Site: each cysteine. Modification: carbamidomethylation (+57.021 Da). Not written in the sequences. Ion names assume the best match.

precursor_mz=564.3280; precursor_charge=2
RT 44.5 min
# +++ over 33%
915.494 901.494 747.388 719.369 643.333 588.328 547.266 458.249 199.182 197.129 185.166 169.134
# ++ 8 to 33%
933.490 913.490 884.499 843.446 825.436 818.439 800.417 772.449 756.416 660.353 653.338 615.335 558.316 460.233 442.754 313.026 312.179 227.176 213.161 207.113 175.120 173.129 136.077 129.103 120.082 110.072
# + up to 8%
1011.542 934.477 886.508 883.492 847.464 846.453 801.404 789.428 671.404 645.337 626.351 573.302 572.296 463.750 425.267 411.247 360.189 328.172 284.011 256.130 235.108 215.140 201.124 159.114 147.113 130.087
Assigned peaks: 110.072 immonium H | 136.077 immonium Y | 169.134 internal PV-CO | 175.120 y1 | 185.166 a2 | 197.129 internal PV | 213.161 b2 | 312.179 y2 | 328.172 internal PVM | 360.189 y5^2 | 425.267 y3 | 458.249 y7^2 | 588.328 y4 | 719.369 y5 | 801.404 y6-NH3 | 818.439 y6 | 915.494 y7 | 1011.542 y8-NH3
Best candidate: VLPVMYIHR (confidence 99%)
Modified residues: none
Molecular formula: C53H86N14O11S
Theoretical neutral mass: 1126.6321 Da
Precursor mass error: +8.3 ppm
Matched intensity: 51%
Protein match: Smad nuclear-interacting protein 1 (SNIP1, Q8TAD8)
Location: 269-277
Residues whose order the peaks leave open: V1-L2

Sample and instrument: The sample originates from Homo sapiens. For these spectra the fragmentation method was HCD.